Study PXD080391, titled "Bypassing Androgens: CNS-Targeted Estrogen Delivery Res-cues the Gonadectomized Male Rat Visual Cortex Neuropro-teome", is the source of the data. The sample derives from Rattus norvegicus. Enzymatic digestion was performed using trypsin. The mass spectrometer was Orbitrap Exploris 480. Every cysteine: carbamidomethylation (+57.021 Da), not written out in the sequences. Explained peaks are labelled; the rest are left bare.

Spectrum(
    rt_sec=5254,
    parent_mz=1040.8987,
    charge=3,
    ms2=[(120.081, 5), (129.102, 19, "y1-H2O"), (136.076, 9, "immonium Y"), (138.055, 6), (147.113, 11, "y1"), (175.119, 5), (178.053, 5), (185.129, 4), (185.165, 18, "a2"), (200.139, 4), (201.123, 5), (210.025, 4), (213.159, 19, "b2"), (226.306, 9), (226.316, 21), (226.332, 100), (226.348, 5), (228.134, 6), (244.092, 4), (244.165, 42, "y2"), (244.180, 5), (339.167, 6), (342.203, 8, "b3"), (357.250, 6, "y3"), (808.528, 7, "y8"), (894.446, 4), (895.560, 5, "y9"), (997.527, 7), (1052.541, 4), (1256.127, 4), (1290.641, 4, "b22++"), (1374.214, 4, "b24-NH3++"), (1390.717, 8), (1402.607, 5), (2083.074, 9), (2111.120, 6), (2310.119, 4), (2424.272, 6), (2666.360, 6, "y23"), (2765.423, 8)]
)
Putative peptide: VIELDQYLDKEHYTLIDHSPVAAILPK
Confidence: 0.90
Modified residues: none | Formula: C144H226N34O43 | Monoisotopic mass: 3119.6543 Da | Error: +6.4 ppm | Bonds covered: 9 of 26 | Measured neutral mass: 3119.674 Da | Residues whose order the peaks leave open: V1-I2, D5-H18, P20-A22, A23-I24